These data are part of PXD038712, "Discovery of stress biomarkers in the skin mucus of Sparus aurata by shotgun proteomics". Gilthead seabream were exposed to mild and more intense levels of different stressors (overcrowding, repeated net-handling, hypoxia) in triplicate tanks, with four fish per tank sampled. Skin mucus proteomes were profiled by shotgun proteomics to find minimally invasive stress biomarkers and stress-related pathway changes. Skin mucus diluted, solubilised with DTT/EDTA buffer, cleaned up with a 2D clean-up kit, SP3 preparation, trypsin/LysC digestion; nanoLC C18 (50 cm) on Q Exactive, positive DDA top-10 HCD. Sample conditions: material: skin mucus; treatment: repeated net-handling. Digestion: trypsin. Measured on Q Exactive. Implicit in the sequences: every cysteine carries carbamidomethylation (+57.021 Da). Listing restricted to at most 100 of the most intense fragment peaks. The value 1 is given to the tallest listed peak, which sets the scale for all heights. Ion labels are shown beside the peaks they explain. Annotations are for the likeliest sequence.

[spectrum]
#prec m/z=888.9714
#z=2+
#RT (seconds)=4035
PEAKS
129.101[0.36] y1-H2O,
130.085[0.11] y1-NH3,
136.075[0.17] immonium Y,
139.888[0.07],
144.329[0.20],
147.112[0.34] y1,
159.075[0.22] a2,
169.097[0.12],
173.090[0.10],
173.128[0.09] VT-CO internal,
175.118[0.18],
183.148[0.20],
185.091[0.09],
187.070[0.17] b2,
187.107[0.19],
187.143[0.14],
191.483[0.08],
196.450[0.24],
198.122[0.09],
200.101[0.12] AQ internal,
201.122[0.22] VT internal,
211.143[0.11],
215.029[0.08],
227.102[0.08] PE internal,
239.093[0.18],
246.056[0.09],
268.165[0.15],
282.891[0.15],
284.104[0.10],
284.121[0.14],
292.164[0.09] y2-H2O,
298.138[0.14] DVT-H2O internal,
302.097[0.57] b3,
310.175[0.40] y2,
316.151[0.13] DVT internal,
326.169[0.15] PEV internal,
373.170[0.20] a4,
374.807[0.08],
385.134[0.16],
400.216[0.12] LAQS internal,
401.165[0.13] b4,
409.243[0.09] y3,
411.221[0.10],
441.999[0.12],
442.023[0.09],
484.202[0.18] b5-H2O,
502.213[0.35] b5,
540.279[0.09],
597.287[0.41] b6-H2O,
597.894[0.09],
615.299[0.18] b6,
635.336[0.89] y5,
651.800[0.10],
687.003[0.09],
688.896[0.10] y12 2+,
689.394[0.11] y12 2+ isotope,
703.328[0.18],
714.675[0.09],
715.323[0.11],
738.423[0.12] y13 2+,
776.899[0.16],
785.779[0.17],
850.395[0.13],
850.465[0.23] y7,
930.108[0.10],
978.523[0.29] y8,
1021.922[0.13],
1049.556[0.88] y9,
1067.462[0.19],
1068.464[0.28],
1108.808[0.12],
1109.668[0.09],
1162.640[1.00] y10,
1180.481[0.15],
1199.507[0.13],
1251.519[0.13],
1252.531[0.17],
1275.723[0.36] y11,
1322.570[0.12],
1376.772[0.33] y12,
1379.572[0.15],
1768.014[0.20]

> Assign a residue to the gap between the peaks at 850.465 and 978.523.
That is a gap of 128.058, so it matches glutamine (Q) (residue mass 128.059).

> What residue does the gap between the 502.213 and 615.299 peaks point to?
A difference of 113.086 is observed; it matches leucine or isoleucine (L/I), residue mass 113.084.

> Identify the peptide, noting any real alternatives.
GEDVTILAQSKPEVYK (0.99)

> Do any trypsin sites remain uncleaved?
None present.

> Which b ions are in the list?
b2, b3, b4, b5 and b6.

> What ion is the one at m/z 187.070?
For m/z 187.070, the assignment is b2: the first 2 residues (GE), charge 1+.